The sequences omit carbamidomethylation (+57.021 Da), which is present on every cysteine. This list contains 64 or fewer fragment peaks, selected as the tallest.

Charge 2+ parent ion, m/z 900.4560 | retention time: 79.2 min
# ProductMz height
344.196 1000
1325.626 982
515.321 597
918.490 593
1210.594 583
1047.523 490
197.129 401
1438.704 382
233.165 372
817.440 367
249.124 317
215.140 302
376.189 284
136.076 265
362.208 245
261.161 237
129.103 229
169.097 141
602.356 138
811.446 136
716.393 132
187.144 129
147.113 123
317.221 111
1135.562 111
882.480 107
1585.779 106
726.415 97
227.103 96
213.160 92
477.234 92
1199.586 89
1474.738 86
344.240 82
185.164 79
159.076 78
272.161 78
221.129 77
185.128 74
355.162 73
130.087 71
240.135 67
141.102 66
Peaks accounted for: 129.103 = y1-H2O, 130.087 = y1-NH3, 136.076 = Imm-Y, 147.113 = y1, 159.076 = TG internal, 187.144 = a2, 197.129 = b2-H2O, 215.140 = b2, 221.129 = TF-CO internal, 233.165 = FL-CO internal, 249.124 = TF internal, 261.161 = FL internal, 272.161 = TGL internal, 317.221 = y3, 344.196 = b3-H2O, 362.208 = b3, 376.189 = FLD internal, 477.234 = TFLD internal, 515.321 = y5, 602.356 = y6, 716.393 = y7, 817.440 = y8, 918.490 = y9, 1047.523 = y10, 1210.594 = y11, 1325.626 = y12, 1438.704 = y13, 1585.779 = y14
Best match: LTFLDYETTNSPTGLK, probability 99%
Formula: C81H126N18O28 | Mass error: -0.8 ppm | Explained intensity: 86% | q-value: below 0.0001 | Measured neutral mass: 1798.897 Da

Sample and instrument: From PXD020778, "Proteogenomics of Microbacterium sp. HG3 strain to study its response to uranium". The sample comes from Microbacterium sp. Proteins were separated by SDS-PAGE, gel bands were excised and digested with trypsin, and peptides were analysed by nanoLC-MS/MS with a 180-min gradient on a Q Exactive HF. Sample conditions: strain: HG3. The protease used was trypsin. Tandem mass spectra were obtained on Q Exactive HF.